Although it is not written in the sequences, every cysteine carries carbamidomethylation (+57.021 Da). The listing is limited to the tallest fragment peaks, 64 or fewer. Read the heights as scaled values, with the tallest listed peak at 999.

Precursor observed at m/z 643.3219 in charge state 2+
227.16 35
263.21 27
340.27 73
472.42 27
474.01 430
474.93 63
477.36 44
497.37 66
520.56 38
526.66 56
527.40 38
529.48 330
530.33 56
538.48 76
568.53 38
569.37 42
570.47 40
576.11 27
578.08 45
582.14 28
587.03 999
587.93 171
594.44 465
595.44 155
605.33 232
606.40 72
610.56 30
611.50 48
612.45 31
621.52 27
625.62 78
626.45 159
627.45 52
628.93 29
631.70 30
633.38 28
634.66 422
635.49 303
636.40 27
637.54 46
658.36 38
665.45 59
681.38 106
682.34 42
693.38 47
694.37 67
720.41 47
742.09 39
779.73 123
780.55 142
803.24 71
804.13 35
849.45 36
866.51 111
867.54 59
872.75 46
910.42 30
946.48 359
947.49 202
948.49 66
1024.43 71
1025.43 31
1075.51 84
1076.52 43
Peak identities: 477.36 [y4], 605.33 [y5 +K], 720.41 [y6 +D], 849.45 [y7 +E], 946.48 [y8 +P], 474.01 [y8(2+)], 1075.51 [y9 +E], 587.03 [y10(2+) +P], 340.27 [b3 +IPE], 681.38 [b6 +PED], 910.42 [b8 +KT], 1024.43 [b9 +N], 529.48 [y9-H2O(2+)], 634.66 [precursor-H2O(2+)], 606.40 [y5 isotope], 682.34 [b6 isotope], 947.49 [y8 isotope], 1025.43 [b9 isotope], 1076.52 [y9 isotope]
Sequence: IPEPEDKTNSR
Confidence: 0.99
Could also be: none
Mods: none | Calculated monoisotopic mass: 1284.6310 Da | Mass error: -1.4 ppm | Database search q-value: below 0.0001

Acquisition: The sample originates from Magallana gigas. Experimental condition: material: gill mitochondria; extract: phosphoprotein-enriched mitochondrial proteins. Proteins were proteolysed with trypsin. Fragment tolerance: 0.5 m/z.